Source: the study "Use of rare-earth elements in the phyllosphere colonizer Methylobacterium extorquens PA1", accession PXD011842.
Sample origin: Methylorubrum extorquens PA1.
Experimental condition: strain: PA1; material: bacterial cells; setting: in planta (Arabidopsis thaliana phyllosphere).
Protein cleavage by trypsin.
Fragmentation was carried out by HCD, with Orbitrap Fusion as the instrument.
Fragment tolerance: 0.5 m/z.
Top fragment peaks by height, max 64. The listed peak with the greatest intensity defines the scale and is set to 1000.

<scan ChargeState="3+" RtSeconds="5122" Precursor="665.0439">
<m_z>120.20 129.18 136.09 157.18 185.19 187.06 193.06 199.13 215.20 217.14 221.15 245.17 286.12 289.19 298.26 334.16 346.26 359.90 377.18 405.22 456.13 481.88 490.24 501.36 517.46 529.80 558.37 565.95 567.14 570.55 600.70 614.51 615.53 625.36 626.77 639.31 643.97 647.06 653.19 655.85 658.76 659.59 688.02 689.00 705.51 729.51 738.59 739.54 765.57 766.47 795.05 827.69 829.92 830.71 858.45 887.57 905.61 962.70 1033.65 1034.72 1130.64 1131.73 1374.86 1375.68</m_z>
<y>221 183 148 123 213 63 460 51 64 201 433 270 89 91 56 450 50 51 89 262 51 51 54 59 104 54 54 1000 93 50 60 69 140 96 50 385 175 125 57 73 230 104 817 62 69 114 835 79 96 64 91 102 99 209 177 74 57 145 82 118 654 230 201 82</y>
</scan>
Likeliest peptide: GYLAITPFPAGAEFGILKK (99%)
Mods: none; Chemical formula: C97H149N21O24; Matched intensity: 65%; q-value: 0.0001; Protein match: ABC transporter permease (BK022_09145, A0A1S1P1R1); Position in protein: 290-308; Neutral mass: 1992.110 Da; Order taken from the database: G1-Y2, A12-E13, I16-K19
What each peak is:
120.20	imm(F)
136.09	imm(Y)
193.06	a2
221.15	b2
334.16	b3
405.22	b4
481.88	y9^2
490.24	a5
501.36	y4
517.46	y10^2
558.37	y5
565.95	y11^2
639.31	y12^2
688.02	y13^2
705.51	y6
729.51	y14-H2O^2
738.59	y14^2
795.05	y15^2
830.71	y16^2
905.61	y8
962.70	y9
1033.65	y10
1130.64	y11
1131.73	y11 13C
1374.86	y13
1375.68	y13 13C